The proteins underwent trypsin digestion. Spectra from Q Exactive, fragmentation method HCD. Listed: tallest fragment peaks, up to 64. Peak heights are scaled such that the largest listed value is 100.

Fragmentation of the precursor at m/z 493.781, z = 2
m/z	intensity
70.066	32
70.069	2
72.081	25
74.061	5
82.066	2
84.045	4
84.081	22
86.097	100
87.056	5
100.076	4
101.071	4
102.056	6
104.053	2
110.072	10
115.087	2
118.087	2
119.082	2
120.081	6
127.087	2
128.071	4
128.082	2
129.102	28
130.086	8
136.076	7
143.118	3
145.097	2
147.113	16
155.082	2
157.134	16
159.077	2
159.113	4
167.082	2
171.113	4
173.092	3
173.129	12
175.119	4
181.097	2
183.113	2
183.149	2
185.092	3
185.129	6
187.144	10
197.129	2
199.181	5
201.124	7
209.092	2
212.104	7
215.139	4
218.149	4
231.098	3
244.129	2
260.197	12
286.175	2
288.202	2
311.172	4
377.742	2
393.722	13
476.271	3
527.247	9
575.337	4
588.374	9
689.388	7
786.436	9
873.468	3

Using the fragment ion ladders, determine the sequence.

Precursor (2+) at m/z 493.781: neutral mass 985.547 Da.

Reading the y ions from the C-terminus, with water plus a proton (19.018) as the start:
y1 147.113: +128.095 = K
y2 260.197: +113.084 = L/I
y4 476.271: +216.074 = perhaps D + T, or E + S (order unknown)
y5 575.337: +99.066 = V
y6 689.388: +114.051 = N
y7 786.436: +97.048 = P
y8 873.468: +87.032 = S
Delta (MH+ - last y): 113.09 = L/I

The steps fix LSPNV[216.074]LK, where a mass stands for residues that they leave open. Any L could be I.

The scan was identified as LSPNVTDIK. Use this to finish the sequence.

TD weighs 216.075, for the gap of 216.074.
Peptide mass: 985.544 Da (calculated).

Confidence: almost certain
Fragment annotation:
147.113,y1
260.197,y2
476.271,y4
575.337,y5
689.388,y6
786.436,y7
393.722,y7²⁺
873.468,y8
201.124,b2
129.102,y1-H2O
130.086,y1-NH3
183.113,b2-H2O
173.129,a2
167.082,int. SP-H2O
185.092,int. SP
212.104,int. PN
311.172,int. PNV
527.247,int. PNVTD
70.066,imm. P
72.081,imm. V
74.061,imm. T
84.081,imm. K-NH3
86.097,imm. L/I
87.056,imm. N